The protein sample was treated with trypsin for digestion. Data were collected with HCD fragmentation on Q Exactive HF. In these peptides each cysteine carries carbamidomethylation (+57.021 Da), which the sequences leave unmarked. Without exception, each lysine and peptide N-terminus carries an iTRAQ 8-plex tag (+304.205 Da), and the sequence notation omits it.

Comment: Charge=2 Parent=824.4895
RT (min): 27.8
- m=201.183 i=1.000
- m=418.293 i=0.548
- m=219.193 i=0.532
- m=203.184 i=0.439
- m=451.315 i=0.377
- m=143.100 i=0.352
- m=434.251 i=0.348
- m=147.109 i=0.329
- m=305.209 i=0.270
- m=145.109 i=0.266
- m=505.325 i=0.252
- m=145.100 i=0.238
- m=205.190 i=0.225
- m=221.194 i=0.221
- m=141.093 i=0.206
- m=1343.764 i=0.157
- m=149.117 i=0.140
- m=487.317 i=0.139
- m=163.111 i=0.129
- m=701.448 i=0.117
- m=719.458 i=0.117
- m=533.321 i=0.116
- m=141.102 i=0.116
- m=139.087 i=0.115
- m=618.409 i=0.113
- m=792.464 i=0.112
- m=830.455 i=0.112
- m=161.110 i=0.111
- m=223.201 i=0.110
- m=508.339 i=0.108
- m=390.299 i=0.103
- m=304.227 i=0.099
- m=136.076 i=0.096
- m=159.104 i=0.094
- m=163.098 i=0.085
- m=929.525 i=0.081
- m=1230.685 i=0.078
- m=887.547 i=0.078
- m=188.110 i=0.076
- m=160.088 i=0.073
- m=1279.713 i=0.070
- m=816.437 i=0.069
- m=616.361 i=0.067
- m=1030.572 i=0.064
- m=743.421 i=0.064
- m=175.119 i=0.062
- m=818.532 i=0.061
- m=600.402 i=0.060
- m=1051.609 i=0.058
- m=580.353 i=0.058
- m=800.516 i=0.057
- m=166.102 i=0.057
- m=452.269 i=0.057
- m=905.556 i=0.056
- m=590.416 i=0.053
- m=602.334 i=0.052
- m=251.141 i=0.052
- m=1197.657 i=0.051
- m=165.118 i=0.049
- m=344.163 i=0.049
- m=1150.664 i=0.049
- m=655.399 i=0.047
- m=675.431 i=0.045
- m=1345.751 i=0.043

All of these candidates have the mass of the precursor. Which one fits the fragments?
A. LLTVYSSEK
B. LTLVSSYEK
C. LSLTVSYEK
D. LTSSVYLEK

Candidate C. b and y ion matches: 5 for A, 9 for B, 14 for C and 6 for D.

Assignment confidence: very strong, 99%
Assigned peaks: y1 451.32, y2 580.35, y3 743.42, y4 830.46, y5 929.53, y6 1030.57, y8 1230.69, b1 418.29, b2 505.33, b3 618.41, b4 719.46, b5 818.53, b6 905.56, b8 1197.66, b2-H2O 487.32, b3-H2O 600.40, b4-H2O 701.45, b5-H2O 800.52, b6-H2O 887.55, a1 390.30, a3 590.42, imm Y 136.08, tag ion 305.21